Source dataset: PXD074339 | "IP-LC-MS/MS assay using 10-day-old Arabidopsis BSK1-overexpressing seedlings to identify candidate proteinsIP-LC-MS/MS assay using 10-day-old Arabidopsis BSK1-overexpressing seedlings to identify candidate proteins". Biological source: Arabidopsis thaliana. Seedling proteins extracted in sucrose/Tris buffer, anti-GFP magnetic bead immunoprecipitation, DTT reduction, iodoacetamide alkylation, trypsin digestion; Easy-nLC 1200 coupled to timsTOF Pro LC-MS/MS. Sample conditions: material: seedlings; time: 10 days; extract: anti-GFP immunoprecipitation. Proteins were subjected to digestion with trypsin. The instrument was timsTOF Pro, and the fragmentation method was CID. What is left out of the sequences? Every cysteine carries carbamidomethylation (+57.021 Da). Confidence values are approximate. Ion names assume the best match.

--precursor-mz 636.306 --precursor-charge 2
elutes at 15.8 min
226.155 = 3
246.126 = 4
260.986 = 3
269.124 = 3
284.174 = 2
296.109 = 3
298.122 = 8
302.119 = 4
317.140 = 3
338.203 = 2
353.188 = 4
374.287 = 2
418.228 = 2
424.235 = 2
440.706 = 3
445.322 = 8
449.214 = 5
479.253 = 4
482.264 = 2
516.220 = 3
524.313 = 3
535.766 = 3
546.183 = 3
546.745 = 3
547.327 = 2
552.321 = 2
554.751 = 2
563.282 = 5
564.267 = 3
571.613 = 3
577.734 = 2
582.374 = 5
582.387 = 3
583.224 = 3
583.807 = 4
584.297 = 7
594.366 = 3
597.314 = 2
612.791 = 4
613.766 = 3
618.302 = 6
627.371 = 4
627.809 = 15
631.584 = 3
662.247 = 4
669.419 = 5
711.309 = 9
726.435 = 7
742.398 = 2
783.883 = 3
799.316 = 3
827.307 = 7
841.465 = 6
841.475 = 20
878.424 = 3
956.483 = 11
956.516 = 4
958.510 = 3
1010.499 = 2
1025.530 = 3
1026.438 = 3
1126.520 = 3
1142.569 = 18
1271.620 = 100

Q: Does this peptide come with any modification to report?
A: Yes - acetylation on the N-terminus.

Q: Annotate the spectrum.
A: 374.287 -> y3 +KVK; 445.322 -> y4 +A; 582.374 -> y5 +H; 669.419 -> y6 +S; 726.435 -> y7 +G; 841.465 -> y8 +D; 956.483 -> y9 +D; 1142.569 -> y10 +W; 546.183 -> b4; 827.307 -> b7 +GSH; 1026.438 -> b9 +AK; 563.282 -> y10-NH3^2; 298.122 -> b2-H2O; 554.751 -> b10-NH3^2; 627.809 -> parent-NH3^2; 1271.620 -> parent

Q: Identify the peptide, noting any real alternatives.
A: (+42.01)-SWDDGSHAKVK
How sure: almost certain, 99%

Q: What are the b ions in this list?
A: b4, b7 and b9.

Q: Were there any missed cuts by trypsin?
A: The number of missed sites is 1: after K9.